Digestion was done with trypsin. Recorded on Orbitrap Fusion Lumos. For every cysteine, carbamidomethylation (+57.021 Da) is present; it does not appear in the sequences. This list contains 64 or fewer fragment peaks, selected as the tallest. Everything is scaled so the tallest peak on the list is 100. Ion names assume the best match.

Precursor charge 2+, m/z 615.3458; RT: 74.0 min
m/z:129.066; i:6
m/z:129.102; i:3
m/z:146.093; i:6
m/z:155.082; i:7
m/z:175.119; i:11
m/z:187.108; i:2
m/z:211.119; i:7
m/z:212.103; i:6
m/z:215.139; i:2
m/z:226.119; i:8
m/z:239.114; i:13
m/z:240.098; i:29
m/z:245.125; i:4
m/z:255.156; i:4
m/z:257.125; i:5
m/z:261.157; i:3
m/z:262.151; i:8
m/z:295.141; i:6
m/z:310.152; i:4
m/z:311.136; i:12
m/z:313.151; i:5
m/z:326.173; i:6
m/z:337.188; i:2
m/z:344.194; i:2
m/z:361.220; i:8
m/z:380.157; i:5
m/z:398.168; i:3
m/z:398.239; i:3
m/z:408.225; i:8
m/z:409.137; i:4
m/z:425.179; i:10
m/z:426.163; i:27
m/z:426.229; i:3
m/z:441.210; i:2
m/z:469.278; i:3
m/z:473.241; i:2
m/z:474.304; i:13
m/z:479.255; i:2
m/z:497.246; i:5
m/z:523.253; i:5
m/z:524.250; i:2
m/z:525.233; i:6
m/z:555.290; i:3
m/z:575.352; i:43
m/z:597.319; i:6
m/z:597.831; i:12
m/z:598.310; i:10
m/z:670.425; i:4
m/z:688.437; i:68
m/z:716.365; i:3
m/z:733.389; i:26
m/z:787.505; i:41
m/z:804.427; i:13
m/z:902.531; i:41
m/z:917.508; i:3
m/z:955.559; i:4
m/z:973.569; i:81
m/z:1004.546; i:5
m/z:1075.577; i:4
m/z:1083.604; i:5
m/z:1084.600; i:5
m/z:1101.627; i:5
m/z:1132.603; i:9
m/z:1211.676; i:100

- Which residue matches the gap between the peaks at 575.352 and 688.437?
  The residue mass of leucine or isoleucine (L/I) is 113.084, which matches the gap of 113.085.

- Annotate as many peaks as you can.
  175.119 y_1+, 187.108 internal VS, 215.139 internal LT, 239.114 b_2-H2O+, 240.098 b_2-NH3+, 245.125 y_2-NH3+, 257.125 b_2+, 262.151 y_2+, 310.152 b_3-H2O+, 311.136 b_3-NH3+, 344.194 y_3-NH3+, 361.220 y_3+, 425.179 b_4-H2O+, 426.163 b_4-NH3+, 474.304 y_4+, 524.250 b_5-H2O+, 525.233 b_5-NH3+, 575.352 y_5+, 670.425 y_6-H2O+, 688.437 y_6+, 787.505 y_7+, 902.531 y_8+, 955.559 y_9-H2O+, 973.569 y_9+, 1084.600 y_10-NH3+, 1101.627 y_10+

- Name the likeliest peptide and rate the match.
  QQADVLTLVSR (0.99)

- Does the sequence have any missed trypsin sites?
  None present.

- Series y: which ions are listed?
  y1, y2, y3, y4, y5, y6, y7, y8, y9 and y10.